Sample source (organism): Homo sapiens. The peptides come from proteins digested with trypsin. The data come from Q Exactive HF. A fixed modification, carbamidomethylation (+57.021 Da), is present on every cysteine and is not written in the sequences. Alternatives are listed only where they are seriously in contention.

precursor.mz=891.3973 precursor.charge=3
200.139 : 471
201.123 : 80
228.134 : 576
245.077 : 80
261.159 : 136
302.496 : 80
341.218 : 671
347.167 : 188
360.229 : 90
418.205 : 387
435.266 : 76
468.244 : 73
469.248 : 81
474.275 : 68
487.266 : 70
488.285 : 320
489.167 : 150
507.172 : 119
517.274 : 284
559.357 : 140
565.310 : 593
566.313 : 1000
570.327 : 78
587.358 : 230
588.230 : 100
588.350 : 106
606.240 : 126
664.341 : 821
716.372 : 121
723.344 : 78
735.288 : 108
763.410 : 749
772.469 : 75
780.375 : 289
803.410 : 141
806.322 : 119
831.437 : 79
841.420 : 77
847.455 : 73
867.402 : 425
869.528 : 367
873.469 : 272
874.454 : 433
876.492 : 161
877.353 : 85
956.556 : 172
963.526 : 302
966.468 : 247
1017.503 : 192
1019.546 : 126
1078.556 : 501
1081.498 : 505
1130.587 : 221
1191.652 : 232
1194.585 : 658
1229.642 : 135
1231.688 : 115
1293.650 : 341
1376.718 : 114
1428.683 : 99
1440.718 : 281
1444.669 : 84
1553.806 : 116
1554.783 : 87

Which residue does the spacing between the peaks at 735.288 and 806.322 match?
Observed 71.034, residue mass 71.037, matched to alanine (A).

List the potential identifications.
EDFDVEAADSAGNCLDSLVFVAGDR - 99%

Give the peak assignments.
664.341 (y6); 763.410 (y7); 1078.556 (y10); 418.205 (y4); 963.526 (y9); 517.274 (y5); 347.167 (y3); 876.492 (y8); 489.167 (b4-H2O); 606.240 (b5); 806.322 (b7); 507.172 (b4); 735.288 (b6); 588.230 (b5-H2O); 360.229 (LVF internal); 877.353 (b8); 245.077 (b2)
Likely co-fragmented peptide: NILFVIDVSGSM(+15.99)WGVK, charge 2, m/z 890.97; its peaks: 228.134 (b2); 341.218 (b3); 488.285 (b4); 587.358 (b5); 780.375 (y7); 867.402 (y8); 966.468 (y9); 1081.498 (y10); 1194.585 (y11); 1293.650 (y12); 1440.718 (y13); 1553.806 (y14)